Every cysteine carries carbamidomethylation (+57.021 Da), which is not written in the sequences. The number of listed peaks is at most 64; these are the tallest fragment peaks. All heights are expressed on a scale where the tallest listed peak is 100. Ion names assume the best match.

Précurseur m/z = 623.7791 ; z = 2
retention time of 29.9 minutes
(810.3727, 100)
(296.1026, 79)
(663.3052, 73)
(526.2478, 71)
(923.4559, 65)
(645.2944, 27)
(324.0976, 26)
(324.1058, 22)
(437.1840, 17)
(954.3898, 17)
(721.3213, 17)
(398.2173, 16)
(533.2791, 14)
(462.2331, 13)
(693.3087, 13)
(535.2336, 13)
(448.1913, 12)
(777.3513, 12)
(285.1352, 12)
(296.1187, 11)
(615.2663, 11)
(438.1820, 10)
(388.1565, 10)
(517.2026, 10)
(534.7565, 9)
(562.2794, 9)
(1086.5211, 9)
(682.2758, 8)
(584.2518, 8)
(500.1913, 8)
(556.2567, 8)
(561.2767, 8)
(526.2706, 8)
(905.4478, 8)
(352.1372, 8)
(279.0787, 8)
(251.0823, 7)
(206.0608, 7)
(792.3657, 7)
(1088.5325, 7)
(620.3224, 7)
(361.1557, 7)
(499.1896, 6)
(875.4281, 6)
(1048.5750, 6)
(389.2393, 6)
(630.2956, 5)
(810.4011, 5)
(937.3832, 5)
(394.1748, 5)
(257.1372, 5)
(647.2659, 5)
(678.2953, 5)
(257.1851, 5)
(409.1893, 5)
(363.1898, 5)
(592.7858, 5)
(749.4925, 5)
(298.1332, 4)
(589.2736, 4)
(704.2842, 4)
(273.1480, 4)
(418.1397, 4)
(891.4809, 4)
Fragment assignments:
| m/z | ion |
|---|---|
| 363.1898 | y3 |
| 526.2478 | y4 |
| 663.3052 | y5 |
| 810.3727 | y6 |
| 923.4559 | y7 |
| 462.2331 | y7^2+ |
| 1086.5211 | y8 |
| 324.0976 | b2 |
| 437.1840 | b3 |
| 584.2518 | b4 |
| 361.1557 | b5^2+ |
| 645.2944 | y5-18 |
| 792.3657 | y6-18 |
| 905.4478 | y7-18 |
| 534.7565 | y8-18^2+ |
| 296.1026 | a2 |
| 409.1893 | a3 |
| 556.2567 | a4 |
| 615.2663 | p-17^2+ |
| 257.1372 | int. FH-28 |
| 285.1352 | int. FH |
| 388.1565 | int. HYS |
| 398.2173 | int. IFH |
| 517.2026 | int. HYSE |
| 561.2767 | int. YIFH |
Interpretation: CYIFHYSEK
Confidence in the match: 0.99
Runners-up: none in contention
Modifications: only the fixed ones; Elemental formula: C58H79N13O16S; Calculated monoisotopic mass: 1245.5488 Da; Precursor error: -4.2 ppm; Share of listed intensity explained: 66%; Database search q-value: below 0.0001; Precursor neutral mass: 1245.544 Da

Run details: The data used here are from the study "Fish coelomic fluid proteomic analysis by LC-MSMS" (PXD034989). The proteins were cleaved with trypsin. Instrument for these spectra: timsTOF Pro.